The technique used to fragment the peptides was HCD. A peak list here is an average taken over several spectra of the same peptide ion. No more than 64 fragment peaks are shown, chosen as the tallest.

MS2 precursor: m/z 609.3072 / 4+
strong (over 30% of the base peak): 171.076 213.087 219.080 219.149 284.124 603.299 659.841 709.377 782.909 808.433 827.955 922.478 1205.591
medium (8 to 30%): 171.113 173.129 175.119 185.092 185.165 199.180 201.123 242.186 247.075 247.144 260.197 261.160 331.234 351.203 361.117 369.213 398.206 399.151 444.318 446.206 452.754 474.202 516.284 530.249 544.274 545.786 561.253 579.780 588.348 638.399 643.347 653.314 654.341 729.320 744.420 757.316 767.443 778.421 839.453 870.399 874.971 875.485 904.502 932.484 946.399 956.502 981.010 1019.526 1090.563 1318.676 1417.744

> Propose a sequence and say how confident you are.
DMGGLPDALFVIDADHEH[Carbamidomethyl]IAIK, confident, 98%

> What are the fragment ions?
171.113 is int. GL, 185.092 is int. PD-CO, 213.087 is int. PD, 219.080 is a2, 219.149 is int. FV-CO, 242.186 is y2-H2O, 247.075 is b2, 247.144 is int. FV, 260.197 is y2, 261.160 is int. LF, 284.124 is int. PDA, 331.234 is y3, 361.117 is b4, 444.318 is y4, 446.206 is a5, 452.754 is y7++, 474.202 is b5, 544.274 is int. PDALF, 545.786 is y9++, 603.299 is y10++, 638.399 is y5, 643.347 is int. PDALFV, 654.341 is y17+++, 659.841 is y11++, 709.377 is y12++, 729.320 is a8, 757.316 is b8, 767.443 is y6, 782.909 is y13++, 839.453 is y14++, 870.399 is b9, 874.971 is y15++, 875.485 is y15++ isotope, 904.502 is y7, 932.484 is y16++, 981.010 is y17++, 1019.526 is y8, 1090.563 is y9, 1205.591 is y10, 1318.676 is y11, 1417.744 is y12

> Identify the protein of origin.
Small ribosomal subunit protein uS2 (rpsB, P0A7V0), residues 153 to 174.

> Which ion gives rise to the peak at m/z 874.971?
mz=874.971; ion=y15++; description=the last 15 residues (ALFVIDADHEHIAIK), charge 2+

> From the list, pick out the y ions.
y2, y3, y4, y5, y6, y7, y8, y9, y10, y11, y12, y13, y14, y15, y16 and y17.

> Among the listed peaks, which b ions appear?
b2, b4, b5, b8 and b9.